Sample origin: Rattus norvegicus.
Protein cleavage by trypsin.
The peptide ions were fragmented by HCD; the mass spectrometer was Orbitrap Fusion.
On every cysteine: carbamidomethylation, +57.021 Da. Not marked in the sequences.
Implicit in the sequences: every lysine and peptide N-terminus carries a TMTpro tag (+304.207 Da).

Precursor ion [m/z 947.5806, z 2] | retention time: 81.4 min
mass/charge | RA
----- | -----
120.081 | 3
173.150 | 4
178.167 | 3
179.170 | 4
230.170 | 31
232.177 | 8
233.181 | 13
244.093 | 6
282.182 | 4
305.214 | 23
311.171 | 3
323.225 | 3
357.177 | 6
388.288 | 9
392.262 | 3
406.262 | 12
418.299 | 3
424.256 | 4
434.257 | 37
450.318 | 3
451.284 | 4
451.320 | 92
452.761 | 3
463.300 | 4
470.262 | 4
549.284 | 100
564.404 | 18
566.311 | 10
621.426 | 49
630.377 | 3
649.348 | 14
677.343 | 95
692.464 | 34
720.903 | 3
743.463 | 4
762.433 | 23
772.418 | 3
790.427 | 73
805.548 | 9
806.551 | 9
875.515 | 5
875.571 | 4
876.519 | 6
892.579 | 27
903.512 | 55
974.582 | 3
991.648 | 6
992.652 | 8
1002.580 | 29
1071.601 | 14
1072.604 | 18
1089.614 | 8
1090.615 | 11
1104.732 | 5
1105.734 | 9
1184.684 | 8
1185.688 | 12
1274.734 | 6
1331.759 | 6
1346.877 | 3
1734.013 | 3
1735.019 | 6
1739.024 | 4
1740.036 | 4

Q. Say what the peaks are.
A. y1 +K = 451.320; y2 +L = 564.404; y3 +G = 621.426; y4 +A = 692.464; y5 +L = 805.548; y6 +S = 892.579; y7 +V = 991.648; y8 +L = 1104.732; b1 +E = 434.257; b2 +D = 549.284; b3 +Q = 677.343; b4 +I = 790.427; b5 +L = 903.512; b6 +V = 1002.580; b7 +S = 1089.614; b4-H2O = 772.418; b7-H2O = 1071.601; b8-H2O = 1184.684; a1 = 406.262; a3 = 649.348; a4 = 762.433; a5 = 875.515; a6 = 974.582; int(DQ) = 244.093; int(DQI) = 357.177; int(DQIL) = 470.262; tag ion = 305.214; y5 isotope = 806.551; a5 isotope = 876.519; b7-H2O isotope = 1072.604

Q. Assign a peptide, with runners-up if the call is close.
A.
1. EDQILVSLAGLK (99%)

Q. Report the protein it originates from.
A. TBC1 domain family member 5 (Tbc1d5, A0A0G2K712), residues 670 to 681 (not unique: other genes encoding it, 1).

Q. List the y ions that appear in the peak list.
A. y1, y2, y3, y4, y5, y6, y7 and y8.

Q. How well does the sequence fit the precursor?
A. Expected m/z 947.5789; deviation +1.8 ppm.

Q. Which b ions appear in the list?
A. b1, b2, b3, b4, b5, b6 and b7.